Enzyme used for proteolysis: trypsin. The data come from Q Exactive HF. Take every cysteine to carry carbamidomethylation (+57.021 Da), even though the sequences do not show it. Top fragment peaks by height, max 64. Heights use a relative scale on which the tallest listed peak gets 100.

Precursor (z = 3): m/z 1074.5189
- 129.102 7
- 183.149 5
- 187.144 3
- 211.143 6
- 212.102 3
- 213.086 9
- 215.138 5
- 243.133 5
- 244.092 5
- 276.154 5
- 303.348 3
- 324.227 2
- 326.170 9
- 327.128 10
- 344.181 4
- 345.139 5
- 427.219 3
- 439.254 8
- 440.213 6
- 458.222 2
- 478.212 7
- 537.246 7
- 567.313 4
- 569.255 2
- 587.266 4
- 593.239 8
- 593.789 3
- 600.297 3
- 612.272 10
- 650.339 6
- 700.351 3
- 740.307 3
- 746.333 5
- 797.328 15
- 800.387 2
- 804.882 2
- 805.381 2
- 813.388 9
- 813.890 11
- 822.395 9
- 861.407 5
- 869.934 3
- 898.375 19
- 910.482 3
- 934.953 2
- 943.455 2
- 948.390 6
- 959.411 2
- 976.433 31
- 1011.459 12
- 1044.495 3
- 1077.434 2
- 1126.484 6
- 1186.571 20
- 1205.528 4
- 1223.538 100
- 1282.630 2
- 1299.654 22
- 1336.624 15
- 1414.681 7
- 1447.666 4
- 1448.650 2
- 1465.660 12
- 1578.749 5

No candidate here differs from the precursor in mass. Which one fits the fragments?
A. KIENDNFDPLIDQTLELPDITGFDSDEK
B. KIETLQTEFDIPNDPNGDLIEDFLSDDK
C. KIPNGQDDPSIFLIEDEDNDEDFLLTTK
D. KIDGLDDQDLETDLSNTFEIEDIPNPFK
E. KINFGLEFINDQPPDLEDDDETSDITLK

Answer: A, KIENDNFDPLIDQTLELPDITGFDSDEK. The counts of b and y ions that match are 23 for A, 0 for B, 0 for C, 0 for D and 0 for E.

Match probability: 0.99
Assignments: 1223.538: y11 | 976.433: b8 | 1299.654: b11 | 1186.571: b10 | 898.375: y8 | 797.328: y7 | 1336.624: y12 | 1465.660: y13 | 1011.459: y9 | 813.890: b14-NH3++ | 327.128: int DQT-H2O | 612.272: y11++ | 822.395: b14++ | 213.086: int DP | 813.388: b14-H2O++ | 326.170: int DPL | 439.254: int DPLI | 593.239: y5 | 129.102: y1-H2O | 537.246: b9++ | 478.212: y4 | 1414.681: b12 | 1126.484: y10 | 211.143: int PL | 215.138: int TL | 861.407: b7 | 244.092: int EN | 183.149: int PL-CO | 1578.749: y14 | 243.133: int IE | 345.139: int DQT | 276.154: y2 | 1205.528: y11-H2O | 1447.666: y13-H2O | 344.181: int TLE | 567.313: int PLIDQ | 740.307: y6 | 187.144: int TL-CO | 869.934: b15-H2O++ | 427.219: int PDIT | 593.789: b10++ | 600.297: b5 | 934.953: b16-NH3++ | 324.227: int PLI | 959.411: b8-NH3 | 943.455: b16++ | 1448.650: y13-NH3 | 1282.630: b11-NH3 | 458.222: int IDQT